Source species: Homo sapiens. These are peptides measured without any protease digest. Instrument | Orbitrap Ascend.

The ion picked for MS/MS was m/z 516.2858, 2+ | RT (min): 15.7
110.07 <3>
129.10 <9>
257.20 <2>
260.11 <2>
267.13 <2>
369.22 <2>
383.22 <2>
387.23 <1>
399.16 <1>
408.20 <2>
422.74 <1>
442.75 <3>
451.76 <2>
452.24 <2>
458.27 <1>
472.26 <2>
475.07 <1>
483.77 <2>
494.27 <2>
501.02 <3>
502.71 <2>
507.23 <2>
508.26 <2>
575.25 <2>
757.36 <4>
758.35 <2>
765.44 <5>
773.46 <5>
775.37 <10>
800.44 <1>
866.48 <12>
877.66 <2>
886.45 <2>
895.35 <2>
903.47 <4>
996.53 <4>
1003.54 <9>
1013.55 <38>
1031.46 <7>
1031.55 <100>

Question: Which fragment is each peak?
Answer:
imm H	110.07
b2	257.20
y2	267.13
b7^2+	383.22
y8^2+	452.24
y5	575.25
y7-H2O	757.36
y7-NH3	758.35
b7	765.44
y7	775.37
b8	866.48
y8-NH3	886.45
y8	903.47

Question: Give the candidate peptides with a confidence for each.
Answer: KKTVNGHTF, confident

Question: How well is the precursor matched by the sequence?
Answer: Referenced to the computed m/z of 516.2853, the error is +1.0 ppm.

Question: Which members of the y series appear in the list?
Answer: y2, y5, y7 and y8.